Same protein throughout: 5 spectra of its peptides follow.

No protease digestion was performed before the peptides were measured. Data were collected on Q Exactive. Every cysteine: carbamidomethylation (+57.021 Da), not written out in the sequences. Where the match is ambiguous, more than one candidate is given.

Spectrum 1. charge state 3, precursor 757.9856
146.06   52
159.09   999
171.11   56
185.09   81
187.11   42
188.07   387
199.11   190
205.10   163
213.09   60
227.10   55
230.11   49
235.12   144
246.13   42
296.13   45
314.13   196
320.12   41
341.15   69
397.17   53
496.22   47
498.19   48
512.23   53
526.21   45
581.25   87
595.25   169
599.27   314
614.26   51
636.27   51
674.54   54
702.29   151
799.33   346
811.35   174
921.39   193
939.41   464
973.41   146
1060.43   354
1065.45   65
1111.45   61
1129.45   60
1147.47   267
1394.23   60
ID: TPSPESPDQWSSSSPHSASDW, probability 0.99
Explained peaks: 159.09 imm(W) | 939.41 b9 | 1060.43 y10 | 799.33 y7 | 599.27 b6 | 1147.47 y11 | 314.13 internal-SPE | 921.39 b9-H2O | 199.11 b2 | 811.35 b8 | 595.25 internal-PHSASD | 205.10 y1 | 702.29 y6 | 973.41 y9 | 235.12 internal-PH | 581.25 b6-H2O | 185.09 internal-PS | 341.15 internal-PDQ | 1129.45 y11-H2O | 213.09 internal-PD | 171.11 a2 | 227.10 internal-PE | 512.23 b5 | 614.26 internal-PDQWS | 296.13 internal-SPE-H2O | 526.21 internal-PESPD | 320.12 y2

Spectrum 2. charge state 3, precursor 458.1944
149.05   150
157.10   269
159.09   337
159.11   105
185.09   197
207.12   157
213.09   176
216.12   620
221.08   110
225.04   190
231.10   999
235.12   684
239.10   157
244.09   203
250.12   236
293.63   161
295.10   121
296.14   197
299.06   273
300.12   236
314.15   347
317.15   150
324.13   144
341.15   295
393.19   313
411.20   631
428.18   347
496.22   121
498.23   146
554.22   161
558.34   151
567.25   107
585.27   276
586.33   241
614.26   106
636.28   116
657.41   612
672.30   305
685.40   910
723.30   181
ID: SPDQWSSSSPHSA, probability 0.90
Explained peaks: 411.20 y4 | 314.15 y3 | 428.18 b4 | 159.09 imm(W) | 393.19 y4-H2O | 672.30 y7 | 341.15 internal-PDQ | 585.27 y6 | 157.10 a2 | 300.12 b3 | 296.14 y3-H2O | 185.09 b2 | 498.23 y5 | 567.25 y6-H2O | 614.26 b5

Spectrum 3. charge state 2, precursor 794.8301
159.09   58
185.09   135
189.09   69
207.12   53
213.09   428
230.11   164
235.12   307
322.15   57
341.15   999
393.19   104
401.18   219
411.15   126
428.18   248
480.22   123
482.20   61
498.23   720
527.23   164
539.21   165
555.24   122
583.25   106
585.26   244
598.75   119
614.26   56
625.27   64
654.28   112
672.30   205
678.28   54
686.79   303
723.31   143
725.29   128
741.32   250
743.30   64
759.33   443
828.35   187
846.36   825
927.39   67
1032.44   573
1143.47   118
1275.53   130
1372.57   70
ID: ESPDQWSSSSPHSAS, probability 0.99
Explained peaks: 341.15 internal-PDQ | 846.36 y9 | 498.23 y5 | 1032.44 y10 | 759.33 y8 | 213.09 internal-PD | 235.12 internal-PH | 686.79 y13^2+ | 741.32 y8-H2O | 428.18 internal-SPDQ | 585.26 y6 | 401.18 y4 | 672.30 y7 | 828.35 y9-H2O | 539.21 b5-H2O | 527.23 internal-PDQW | 185.09 internal-SP | 1275.53 y12 | 725.29 b6-H2O | 411.15 b4-H2O | 480.22 y5-H2O | 1143.47 y11-NH3 | 654.28 y7-H2O | 393.19 internal-PHSA | 1372.57 y13 | 189.09 a2 | 743.30 b6 | 159.09 imm(W) | 322.15 internal-SPH | 614.26 internal-PDQWS | 678.28 y13-NH3^2+ | 207.12 internal-PH-CO

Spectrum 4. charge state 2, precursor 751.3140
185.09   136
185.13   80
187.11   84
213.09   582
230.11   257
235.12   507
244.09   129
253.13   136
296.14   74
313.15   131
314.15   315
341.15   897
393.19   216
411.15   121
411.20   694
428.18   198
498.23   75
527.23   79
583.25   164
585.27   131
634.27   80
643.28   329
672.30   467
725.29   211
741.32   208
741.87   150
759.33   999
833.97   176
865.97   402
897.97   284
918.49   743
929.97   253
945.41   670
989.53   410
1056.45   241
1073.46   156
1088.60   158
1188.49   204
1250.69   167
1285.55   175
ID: ESPDQWSSSSPHSA, probability 0.99
Explained peaks: 759.33 y8 | 341.15 internal-PDQ | 411.20 y4 | 945.41 y9 | 213.09 internal-PD | 235.12 internal-PH | 672.30 y7 | 643.28 y12^2+ | 314.15 y3 | 1056.45 y10-NH3 | 393.19 y4-H2O | 725.29 b6-H2O | 741.32 y8-H2O | 428.18 internal-SPDQ | 1285.55 y12 | 1073.46 y10 | 185.09 internal-SP | 585.27 y6 | 244.09 internal-DQ | 411.15 b4-H2O | 634.27 y12-H2O^2+ | 527.23 internal-PDQW | 498.23 y5 | 296.14 y3-H2O

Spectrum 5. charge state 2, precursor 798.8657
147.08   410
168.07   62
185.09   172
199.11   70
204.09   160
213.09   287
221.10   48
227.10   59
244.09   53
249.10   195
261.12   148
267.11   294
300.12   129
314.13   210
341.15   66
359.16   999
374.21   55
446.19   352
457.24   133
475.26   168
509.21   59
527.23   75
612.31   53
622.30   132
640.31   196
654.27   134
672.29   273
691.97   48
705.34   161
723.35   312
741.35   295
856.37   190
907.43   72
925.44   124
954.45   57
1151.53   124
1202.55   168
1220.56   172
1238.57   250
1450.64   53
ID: EHPYLTPSPESPDQ, probability 0.99
Explained peaks: 359.16 y3 | 147.08 y1 | 446.19 y4 | 723.35 b6-H2O | 741.35 b6 | 267.11 b2 | 213.09 internal-PD | 672.29 y6 | 1238.57 b11 | 314.13 internal-SPE | 640.31 b5 | 249.10 b2-H2O | 856.37 y8 | 1220.56 b11-H2O | 185.09 internal-PS | 475.26 internal-PYLT | 261.12 internal-PY | 654.27 y6-H2O | 622.30 b5-H2O | 300.12 internal-SPD | 925.44 b8 | 1151.53 b10 | 527.23 b4 | 907.43 b8-H2O | 199.11 internal-TP | 341.15 y3-H2O | 509.21 b4-H2O | 227.10 internal-PE | 374.21 internal-PYL | 1450.64 b13 | 244.09 y2-H2O | 612.31 a5

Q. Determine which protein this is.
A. Neurogenic locus notch homolog protein 2 (Notch2, O35516, Mus musculus).